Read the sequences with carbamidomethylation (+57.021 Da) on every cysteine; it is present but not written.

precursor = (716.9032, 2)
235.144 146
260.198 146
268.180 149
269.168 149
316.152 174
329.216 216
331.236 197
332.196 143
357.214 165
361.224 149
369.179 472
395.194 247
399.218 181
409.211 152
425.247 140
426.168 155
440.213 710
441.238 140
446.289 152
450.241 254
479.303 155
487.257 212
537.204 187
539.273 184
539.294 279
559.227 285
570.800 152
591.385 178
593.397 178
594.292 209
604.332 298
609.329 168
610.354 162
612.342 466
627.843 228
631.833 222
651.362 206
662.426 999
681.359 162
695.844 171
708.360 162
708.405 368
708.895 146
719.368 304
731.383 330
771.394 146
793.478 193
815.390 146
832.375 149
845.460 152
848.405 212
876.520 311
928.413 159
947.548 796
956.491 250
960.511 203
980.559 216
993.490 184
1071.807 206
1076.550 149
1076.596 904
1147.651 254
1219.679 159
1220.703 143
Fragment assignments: y2 = 260.198; y3 = 331.236; int. ALF = 332.196; b4 = 357.214; b6-18 = 539.273; y5 = 591.385; y13-18^2 = 651.362; y6 = 662.426; p-17^2 = 708.405; b8 = 771.394; y8 = 876.520; y9 = 947.548; y10 = 1076.596; y11 = 1147.651
Top candidate: LTAAEADVALFALK 0.99
Formula: C66H109N15O20; Monoisotopic mass: 1431.7973 Da; Cleavages seen: 8 of 13; Neutral mass: 1431.792 Da

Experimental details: Sample species: Caulobacter vibrioides NA1000. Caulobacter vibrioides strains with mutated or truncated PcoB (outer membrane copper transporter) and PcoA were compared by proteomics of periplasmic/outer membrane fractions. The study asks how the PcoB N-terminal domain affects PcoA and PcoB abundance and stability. Recorded for this sample: strain: NA1000; medium: PYE. Digestion was done with trypsin. Instrument of acquisition: timsTOF Pro.